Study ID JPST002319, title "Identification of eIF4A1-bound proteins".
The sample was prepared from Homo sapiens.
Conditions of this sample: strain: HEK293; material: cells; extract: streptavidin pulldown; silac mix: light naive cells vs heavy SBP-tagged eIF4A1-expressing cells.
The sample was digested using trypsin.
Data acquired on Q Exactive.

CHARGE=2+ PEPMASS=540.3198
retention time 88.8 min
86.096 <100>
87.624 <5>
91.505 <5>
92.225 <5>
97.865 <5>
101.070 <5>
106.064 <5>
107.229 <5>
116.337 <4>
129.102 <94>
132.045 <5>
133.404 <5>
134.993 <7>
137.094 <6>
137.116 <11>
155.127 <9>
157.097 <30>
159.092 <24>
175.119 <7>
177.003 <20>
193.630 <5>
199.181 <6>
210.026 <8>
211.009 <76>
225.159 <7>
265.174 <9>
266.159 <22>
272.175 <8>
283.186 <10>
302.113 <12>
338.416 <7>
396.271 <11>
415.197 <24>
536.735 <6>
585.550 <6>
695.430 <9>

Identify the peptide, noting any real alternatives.
  GVLDWLIQK(+8.01), high

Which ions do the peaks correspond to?
86.096 is immonium L/I; 101.070 is immonium Q; 129.102 is a2; 137.116 is y1-18; 155.127 is y1; 157.097 is b2; 159.092 is immonium W; 265.174 is y2-18; 266.159 is y2-17; 283.186 is y2; 302.113 is int(DW); 396.271 is y3; 415.197 is int(LDW); 695.430 is y5

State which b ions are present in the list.
b2.